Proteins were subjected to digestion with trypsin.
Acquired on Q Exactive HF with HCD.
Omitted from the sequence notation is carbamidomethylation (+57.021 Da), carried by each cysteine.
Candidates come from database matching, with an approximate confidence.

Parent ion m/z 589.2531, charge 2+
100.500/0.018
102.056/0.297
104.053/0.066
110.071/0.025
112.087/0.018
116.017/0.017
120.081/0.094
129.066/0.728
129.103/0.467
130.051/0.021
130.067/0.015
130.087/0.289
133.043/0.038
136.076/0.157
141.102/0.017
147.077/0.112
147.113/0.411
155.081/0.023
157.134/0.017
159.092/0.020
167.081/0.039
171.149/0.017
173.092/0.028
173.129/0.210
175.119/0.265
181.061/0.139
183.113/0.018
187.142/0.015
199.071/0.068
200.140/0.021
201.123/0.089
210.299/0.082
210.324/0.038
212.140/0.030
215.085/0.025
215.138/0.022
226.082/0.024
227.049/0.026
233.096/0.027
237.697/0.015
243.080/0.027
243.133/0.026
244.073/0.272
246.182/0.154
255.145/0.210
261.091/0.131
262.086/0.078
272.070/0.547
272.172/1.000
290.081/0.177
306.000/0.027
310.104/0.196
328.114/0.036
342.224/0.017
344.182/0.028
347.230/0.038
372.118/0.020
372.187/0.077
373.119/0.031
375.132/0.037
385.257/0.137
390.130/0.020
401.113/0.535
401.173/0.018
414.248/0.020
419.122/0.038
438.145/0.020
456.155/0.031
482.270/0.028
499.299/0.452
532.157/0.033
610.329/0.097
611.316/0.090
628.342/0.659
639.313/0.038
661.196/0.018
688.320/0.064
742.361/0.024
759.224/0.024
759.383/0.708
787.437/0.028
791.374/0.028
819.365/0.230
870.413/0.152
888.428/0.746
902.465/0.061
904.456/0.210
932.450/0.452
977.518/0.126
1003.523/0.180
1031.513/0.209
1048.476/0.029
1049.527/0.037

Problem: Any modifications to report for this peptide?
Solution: None.

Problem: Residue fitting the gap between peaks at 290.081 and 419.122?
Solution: Taking the difference yields 129.041, in agreement with glutamate (E), residue mass 129.043.

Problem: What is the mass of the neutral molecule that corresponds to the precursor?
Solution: 1176.492 Da, calculated as (m/z − 1.00728) × 2.

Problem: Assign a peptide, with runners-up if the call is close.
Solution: ECEMENIPR
Conf.: 99%
Could also be: n/a

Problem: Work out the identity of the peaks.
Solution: 272.172 -> y2, 888.428 -> y7, 759.383 -> y6, 628.342 -> y5, 272.070 -> b2-H2O, 401.113 -> b3-H2O, 499.299 -> y4, 102.056 -> a1, 175.119 -> y1, 255.145 -> y2-NH3, 290.081 -> b2, 870.413 -> y7-H2O, 385.257 -> y3, 261.091 -> int. EM, 610.329 -> y5-H2O, 611.316 -> y5-NH3, 262.086 -> a2, 104.053 -> Imm-M, 133.043 -> Imm-C(cam), 419.122 -> b3, 375.132 -> int. MEN, 532.157 -> b4-H2O, 482.270 -> y4-NH3, 233.096 -> int. EM-CO, 243.080 -> int. EM-H2O, 742.361 -> y6-NH3, 390.130 -> int. EME, 112.087 -> Imm-R-NH3, 661.196 -> b5-H2O

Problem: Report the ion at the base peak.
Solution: The peak at m/z 272.172 is assigned to y2, which represents the last 2 residues (PR), charge 1+.

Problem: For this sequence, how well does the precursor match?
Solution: Error in ppm: +1.1 (calculated m/z 589.2524).

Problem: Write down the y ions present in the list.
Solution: y1, y2, y3, y4, y5, y6 and y7.

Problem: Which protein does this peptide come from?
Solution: Glutamine--tRNA ligase (glnS, Q188C8), residues 245 to 253.